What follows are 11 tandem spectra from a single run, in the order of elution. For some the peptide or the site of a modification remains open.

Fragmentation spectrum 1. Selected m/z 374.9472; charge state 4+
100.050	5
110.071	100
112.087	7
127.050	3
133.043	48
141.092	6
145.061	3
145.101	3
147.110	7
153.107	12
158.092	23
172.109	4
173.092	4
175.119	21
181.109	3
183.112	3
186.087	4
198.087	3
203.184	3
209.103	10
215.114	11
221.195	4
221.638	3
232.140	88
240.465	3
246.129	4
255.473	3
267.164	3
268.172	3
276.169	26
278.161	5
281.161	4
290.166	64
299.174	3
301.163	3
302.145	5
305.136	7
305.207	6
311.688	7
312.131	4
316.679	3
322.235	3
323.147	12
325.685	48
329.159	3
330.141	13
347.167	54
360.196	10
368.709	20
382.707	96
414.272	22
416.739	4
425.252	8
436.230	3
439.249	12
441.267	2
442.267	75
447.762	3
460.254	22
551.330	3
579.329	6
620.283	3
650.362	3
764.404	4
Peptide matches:
* [iTRAQ8plex]-HHANLC[Carbamidomethyl]LN[Deamidated]GR 0.99
Theoretical neutral mass: 1495.7621 Da | Matched intensity: 80% | Cleavages seen: 9 of 9 | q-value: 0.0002 | Observed mass: 1495.760 Da
Annotated peaks:
110.071  immonium H
112.087  immonium R-NH3
133.043  immonium C(cam)
158.092  y1-NH3
175.119  y1
181.109  int HA-CO
186.087  int AN
209.103  int HA
215.114  y2-NH3
221.638  b1^2+
232.140  y2
255.473  b4^3+
281.161  b2-H2O^2+
290.166  b2^2+
316.679  b3-H2O^2+
323.147  int HAN
325.685  b3^2+
330.141  y3-NH3
347.167  y3
382.707  b4^2+
414.272  a1
436.230  int HANL
439.249  b5^2+
442.267  b1
460.254  y4
551.330  a2
579.329  b2
620.283  y5
650.362  b3
764.404  b4

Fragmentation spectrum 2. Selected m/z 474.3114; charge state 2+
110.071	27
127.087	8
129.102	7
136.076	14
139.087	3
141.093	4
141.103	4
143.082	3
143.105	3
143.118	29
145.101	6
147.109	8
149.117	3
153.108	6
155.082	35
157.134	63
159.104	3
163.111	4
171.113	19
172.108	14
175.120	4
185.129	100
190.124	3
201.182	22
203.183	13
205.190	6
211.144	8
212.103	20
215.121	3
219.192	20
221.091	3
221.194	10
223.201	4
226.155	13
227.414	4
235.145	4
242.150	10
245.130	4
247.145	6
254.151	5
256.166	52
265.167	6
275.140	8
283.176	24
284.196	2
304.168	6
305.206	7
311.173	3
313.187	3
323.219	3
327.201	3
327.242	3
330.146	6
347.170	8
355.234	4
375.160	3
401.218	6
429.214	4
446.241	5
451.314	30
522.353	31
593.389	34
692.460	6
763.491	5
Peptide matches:
* ALAVAAK[iTRAQ8plex] 0.95
Theoretical neutral mass: 946.6118 Da | Matched intensity: 50% | Cleavages seen: 5 of 6 | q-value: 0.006 | Protein match: Myosin-11 (MYH11, A0A452E5B5) | Observed mass: 946.608 Da
Annotated peaks:
143.082  int AA
143.118  int AV-CO
157.134  a2
171.113  int AV
185.129  b2
242.150  int AVA
256.166  b3
284.196  int LAV
313.187  int AVAA
355.234  b4
451.314  y1
522.353  y2
593.389  y3
692.460  y4
763.491  y5

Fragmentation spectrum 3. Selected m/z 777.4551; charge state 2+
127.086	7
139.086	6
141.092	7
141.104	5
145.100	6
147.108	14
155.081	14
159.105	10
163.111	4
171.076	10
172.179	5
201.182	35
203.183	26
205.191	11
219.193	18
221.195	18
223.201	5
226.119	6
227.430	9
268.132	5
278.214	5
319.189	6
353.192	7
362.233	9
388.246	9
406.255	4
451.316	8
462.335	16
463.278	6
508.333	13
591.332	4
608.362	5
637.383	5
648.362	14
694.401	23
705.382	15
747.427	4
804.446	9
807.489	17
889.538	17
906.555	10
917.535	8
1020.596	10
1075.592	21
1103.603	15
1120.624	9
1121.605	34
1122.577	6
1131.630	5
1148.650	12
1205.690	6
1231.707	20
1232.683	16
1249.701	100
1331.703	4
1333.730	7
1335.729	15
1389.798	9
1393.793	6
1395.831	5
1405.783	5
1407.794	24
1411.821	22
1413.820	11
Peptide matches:
* [iTRAQ8plex]-TQNVLGE[Carbamidomethyl]K[iTRAQ8plex] 0.90
Theoretical neutral mass: 1552.9034 Da | Matched intensity: 19% | Cleavages seen: 7 of 7 | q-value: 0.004 | Observed mass: 1552.896 Da
Annotated peaks:
406.255  b1
451.316  y1
637.383  y2
648.362  b3
694.401  y3
747.427  b4
807.489  y4
889.538  y5-NH3
906.555  y5
917.535  b6
1020.596  y6
1103.603  b7
1131.630  y7-NH3
1148.650  y7

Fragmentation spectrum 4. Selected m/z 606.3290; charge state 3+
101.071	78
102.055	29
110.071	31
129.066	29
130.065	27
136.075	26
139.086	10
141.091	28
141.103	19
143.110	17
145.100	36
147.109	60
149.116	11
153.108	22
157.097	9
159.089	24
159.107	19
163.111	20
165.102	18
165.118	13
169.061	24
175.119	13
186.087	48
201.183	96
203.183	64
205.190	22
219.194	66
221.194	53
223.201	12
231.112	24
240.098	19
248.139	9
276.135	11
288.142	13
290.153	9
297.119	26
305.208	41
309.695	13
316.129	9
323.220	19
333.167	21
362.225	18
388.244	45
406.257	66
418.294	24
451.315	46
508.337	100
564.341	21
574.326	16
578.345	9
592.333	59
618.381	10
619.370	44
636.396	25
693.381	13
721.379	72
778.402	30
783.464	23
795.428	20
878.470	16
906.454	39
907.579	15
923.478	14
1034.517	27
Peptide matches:
* [iTRAQ8plex]-TWEGQQFQGK[iTRAQ8plex] 0.99
Theoretical neutral mass: 1815.9729 Da | Matched intensity: 40% | Cleavages seen: 9 of 9 | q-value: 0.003 | Observed mass: 1815.965 Da
Annotated peaks:
101.071  immonium Q
102.055  immonium E
159.089  immonium W
305.208  whole tag
406.257  b1
451.315  y1
508.337  y2
564.341  a2
574.326  b2-H2O
592.333  b2
618.381  y3-H2O
619.370  y3-NH3
636.396  y3
693.381  a3
721.379  b3
778.402  b4
783.464  y4
906.454  b5
1034.517  b6

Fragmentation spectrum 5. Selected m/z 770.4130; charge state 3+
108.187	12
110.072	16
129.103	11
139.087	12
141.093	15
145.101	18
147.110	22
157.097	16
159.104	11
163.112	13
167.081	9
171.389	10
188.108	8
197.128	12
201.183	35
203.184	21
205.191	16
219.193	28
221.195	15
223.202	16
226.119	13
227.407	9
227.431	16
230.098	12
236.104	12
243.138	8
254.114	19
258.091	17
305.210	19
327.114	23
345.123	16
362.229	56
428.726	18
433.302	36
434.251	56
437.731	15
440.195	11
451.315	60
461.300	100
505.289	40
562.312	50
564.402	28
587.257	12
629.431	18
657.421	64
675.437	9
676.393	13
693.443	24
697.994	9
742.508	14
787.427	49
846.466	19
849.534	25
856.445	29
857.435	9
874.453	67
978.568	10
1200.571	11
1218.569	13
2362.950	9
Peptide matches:
* [iTRAQ8plex]-EAGPQSPC[Carbamidomethyl]SLEGVEIK[iTRAQ8plex] 0.99
Theoretical neutral mass: 2308.2194 Da | Matched intensity: 42% | Cleavages seen: 11 of 15 | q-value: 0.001 | Observed mass: 2308.217 Da
Annotated peaks:
226.119  int AGP
305.210  whole tag
345.123  int SPC[Carbamidomethyl]
433.302  y1-H2O
434.251  b1
451.315  y1
505.289  b2
562.312  b3
564.402  y2
675.437  y3-H2O
693.443  y3
787.427  b5
849.534  y5
856.445  b6-H2O
857.435  b6-NH3
874.453  b6
978.568  y6
1200.571  b9-H2O
1218.569  b9

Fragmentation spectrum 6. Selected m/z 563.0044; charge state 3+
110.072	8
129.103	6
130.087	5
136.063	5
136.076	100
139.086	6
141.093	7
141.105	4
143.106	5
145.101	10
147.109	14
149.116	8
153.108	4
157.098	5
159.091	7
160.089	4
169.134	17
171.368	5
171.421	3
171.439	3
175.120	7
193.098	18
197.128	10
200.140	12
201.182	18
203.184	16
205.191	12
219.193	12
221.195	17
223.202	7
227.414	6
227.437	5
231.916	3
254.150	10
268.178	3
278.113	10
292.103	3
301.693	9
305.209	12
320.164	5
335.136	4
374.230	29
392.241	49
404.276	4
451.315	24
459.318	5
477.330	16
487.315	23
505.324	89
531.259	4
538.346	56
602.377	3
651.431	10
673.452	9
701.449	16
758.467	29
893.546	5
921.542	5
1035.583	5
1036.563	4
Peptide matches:
* [iTRAQ8plex]-SLPVGYNISK[iTRAQ8plex] as its M+1 isotope 0.95
Theoretical neutral mass: 1684.9973 Da | Matched intensity: 65% | Cleavages seen: 8 of 9 | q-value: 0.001 | Observed mass: 1685.991 Da (M+1 peak)
Annotated peaks:
129.103  int VG-CO
136.076  immonium Y
157.098  int VG
169.134  int PV-CO
197.128  int PV
254.150  int PVG
278.113  int YN
305.209  whole tag
374.230  y4-H2O^2+
392.241  b1
451.315  y1
477.330  a2
487.315  b2-H2O
505.324  b2
538.346  y2
602.377  b3
651.431  y3
673.452  a4
701.449  b4
758.467  b5
1035.583  b7

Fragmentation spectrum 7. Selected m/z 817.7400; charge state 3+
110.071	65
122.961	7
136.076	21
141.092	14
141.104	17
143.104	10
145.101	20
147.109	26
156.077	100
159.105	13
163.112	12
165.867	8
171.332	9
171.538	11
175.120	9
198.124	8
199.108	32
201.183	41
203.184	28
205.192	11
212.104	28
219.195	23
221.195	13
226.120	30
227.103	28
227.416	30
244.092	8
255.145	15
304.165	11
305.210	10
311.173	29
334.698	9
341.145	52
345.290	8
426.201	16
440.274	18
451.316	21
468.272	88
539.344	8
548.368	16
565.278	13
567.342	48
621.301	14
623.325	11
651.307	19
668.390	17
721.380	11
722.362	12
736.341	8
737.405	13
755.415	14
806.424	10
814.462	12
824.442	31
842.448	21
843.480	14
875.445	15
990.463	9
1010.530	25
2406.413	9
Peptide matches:
* [iTRAQ8plex]-YVTSSPAPEPQDPNVYFVH 0.99
Theoretical neutral mass: 2450.2061 Da | Matched intensity: 61% | Cleavages seen: 11 of 18 | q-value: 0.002 | Observed mass: 2450.198 Da
Annotated peaks:
110.071  immonium H
136.076  immonium Y
156.077  y1
198.124  int PQ-CO
199.108  int PE-CO
212.104  int PN
226.120  int PQ
227.103  int PE
244.092  int QD
255.145  y2
305.210  whole tag
341.145  int PQD
440.274  a1
468.272  b1
539.344  a2
565.278  y4
567.342  b2
621.301  int PNVYF
651.307  int PQDPNV
668.390  b3
737.405  b4-H2O
755.415  b4
814.462  a5
824.442  b5-H2O
842.448  b5
875.445  y7
990.463  y8
1010.530  b7

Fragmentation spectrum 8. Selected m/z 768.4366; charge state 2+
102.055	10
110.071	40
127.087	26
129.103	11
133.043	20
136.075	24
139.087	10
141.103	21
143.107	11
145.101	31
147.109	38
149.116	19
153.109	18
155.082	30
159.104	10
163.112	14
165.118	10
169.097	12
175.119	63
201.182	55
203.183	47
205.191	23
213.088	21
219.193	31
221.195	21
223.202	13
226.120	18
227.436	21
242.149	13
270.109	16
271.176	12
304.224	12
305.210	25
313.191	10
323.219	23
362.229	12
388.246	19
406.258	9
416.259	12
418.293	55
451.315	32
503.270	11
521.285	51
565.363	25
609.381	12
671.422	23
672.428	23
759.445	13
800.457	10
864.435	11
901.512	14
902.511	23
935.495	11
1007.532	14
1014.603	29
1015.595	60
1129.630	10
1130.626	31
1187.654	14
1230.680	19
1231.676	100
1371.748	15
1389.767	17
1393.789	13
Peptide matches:
* [iTRAQ8plex]-TDITEAALGALR as its M+1 isotope 0.99
Theoretical neutral mass: 1533.8669 Da | Matched intensity: 25% | Cleavages seen: 8 of 11 | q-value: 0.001 | Observed mass: 1534.859 Da (M+1 peak)
Annotated peaks:
102.055  immonium E
175.119  y1
271.176  y2-NH3
305.210  whole tag
406.258  b1
416.259  y4
503.270  b2-H2O
521.285  b2
671.422  y7
672.428  y7 isotope
800.457  y8
901.512  y9
902.511  y9 isotope
935.495  b6
1014.603  y10
1129.630  y11
1130.626  y11 isotope

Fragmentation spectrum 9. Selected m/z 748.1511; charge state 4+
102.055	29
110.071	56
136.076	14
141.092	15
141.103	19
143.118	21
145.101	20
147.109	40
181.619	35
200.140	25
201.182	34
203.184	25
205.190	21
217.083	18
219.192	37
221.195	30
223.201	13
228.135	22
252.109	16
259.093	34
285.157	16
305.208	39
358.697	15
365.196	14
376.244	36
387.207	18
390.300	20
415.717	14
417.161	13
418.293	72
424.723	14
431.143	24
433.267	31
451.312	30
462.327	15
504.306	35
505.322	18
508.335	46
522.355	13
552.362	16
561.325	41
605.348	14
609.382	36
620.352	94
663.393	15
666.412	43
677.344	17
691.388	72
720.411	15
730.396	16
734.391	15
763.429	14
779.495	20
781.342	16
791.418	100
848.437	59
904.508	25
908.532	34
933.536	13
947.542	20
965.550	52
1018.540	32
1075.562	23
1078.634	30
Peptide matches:
* [iTRAQ8plex]-AQTEGINISEEALNHLGE[Carbamidomethyl]IGTK[iTRAQ8plex] 0.50
Observed mass: 2988.575 Da
Annotated peaks:
102.055  immonium E
110.071  immonium H
305.208  whole tag
376.244  b1
417.161  int SEEA
451.312  y1
504.306  b2
552.362  y2
605.348  b3
609.382  y3
734.391  b4
791.418  b5
904.508  b6
908.532  y5
947.542  y6-H2O
965.550  y6
1018.540  b7
1078.634  y7

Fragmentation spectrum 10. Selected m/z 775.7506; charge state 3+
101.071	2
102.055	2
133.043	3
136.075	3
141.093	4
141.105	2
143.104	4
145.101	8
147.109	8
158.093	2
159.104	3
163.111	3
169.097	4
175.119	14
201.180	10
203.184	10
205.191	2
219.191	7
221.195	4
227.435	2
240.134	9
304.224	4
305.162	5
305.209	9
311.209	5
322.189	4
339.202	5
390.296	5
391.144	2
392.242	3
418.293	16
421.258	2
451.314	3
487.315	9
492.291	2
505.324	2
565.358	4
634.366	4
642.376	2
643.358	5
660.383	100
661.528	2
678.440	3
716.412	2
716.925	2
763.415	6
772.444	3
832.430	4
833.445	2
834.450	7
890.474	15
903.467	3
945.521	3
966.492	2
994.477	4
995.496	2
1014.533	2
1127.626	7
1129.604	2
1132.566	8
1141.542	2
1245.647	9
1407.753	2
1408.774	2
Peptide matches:
* [iTRAQ8plex]-SIEEAC[Carbamidomethyl]FTLQYLNK[iTRAQ8plex] as its M+1 isotope 0.90
Theoretical neutral mass: 2323.2343 Da | Matched intensity: 17% | Cleavages seen: 11 of 13 | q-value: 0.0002 | Protein match: Microtubule associated protein 1B (MAP1B, A0A452EI94) | Observed mass: 2324.230 Da (M+1 peak)
Annotated peaks:
101.071  immonium Q
102.055  immonium E
133.043  immonium C(cam)
136.075  immonium Y
305.209  whole tag
392.242  b1
421.258  y4^2+
451.314  y1
487.315  b2-H2O
505.324  b2
565.358  y2
634.366  b3
678.440  y3
763.415  b4
834.450  b5
994.477  b6
1141.542  b7

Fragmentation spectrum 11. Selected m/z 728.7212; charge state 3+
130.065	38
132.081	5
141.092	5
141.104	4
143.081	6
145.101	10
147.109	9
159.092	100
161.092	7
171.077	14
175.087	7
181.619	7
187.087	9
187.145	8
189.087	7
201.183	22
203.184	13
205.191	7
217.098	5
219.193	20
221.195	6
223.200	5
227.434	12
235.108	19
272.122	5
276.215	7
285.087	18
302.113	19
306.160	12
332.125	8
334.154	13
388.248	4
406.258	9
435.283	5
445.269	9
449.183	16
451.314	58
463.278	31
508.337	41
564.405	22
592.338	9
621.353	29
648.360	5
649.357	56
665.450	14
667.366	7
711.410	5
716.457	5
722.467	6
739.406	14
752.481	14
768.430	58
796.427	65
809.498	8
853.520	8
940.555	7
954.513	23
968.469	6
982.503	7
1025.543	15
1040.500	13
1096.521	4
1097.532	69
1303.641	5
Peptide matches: no confident match
Observed mass: 2183.142 Da

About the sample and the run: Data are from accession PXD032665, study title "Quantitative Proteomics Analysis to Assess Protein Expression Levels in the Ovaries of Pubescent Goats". Taxon: Capra hircus. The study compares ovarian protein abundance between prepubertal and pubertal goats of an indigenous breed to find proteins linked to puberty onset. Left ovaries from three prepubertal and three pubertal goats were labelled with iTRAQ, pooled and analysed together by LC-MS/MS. Recorded for this sample: strain: Anhui white goat; material: ovary; itraq mix: prepubertal and pubertal ovaries. The enzyme used for digestion was trypsin. The spectra were recorded on Q Exactive HF.